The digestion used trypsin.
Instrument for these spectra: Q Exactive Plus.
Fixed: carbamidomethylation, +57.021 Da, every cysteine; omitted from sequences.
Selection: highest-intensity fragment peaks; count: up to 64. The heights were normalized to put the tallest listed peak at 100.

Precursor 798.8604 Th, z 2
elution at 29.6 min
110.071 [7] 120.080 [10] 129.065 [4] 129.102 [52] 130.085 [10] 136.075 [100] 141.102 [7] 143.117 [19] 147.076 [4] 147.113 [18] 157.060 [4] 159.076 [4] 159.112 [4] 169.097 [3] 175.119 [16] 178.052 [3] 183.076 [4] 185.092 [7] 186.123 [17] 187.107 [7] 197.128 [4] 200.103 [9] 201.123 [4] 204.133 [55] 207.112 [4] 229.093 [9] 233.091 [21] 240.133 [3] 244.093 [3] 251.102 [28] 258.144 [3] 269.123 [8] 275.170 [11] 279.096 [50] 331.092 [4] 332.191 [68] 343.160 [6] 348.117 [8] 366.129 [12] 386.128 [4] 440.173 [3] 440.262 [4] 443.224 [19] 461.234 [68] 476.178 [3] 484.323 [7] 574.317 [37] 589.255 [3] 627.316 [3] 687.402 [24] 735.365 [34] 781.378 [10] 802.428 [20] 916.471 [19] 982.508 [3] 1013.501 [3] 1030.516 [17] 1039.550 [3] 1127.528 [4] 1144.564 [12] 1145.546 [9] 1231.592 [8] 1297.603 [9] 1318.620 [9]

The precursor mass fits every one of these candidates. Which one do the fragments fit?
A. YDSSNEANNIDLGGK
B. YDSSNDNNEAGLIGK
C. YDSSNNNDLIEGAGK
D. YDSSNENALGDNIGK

Answer: C
Per candidate, the matched b and y ions number 8 for A, 9 for B, 15 for C and 8 for D.

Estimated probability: 99%
Annotation: 129.065 is internal-GA, 129.102 is y1-H2O, 130.085 is y1-NH3, 136.075 is Y immonium, 147.113 is y1, 186.123 is y2-H2O, 187.107 is y2-NH3, 204.133 is y2, 229.093 is internal-NN, 251.102 is a2, 258.144 is y3-NH3, 275.170 is y3, 279.096 is b2, 332.191 is y4, 343.160 is internal-NDL, 348.117 is b3-H2O, 366.129 is b3, 443.224 is y5-H2O, 461.234 is y5, 574.317 is y6, 687.402 is y7, 802.428 is y8, 916.471 is y9, 1030.516 is y10, 1127.528 is y11-NH3, 1144.564 is y11, 1231.592 is y12, 1318.620 is y13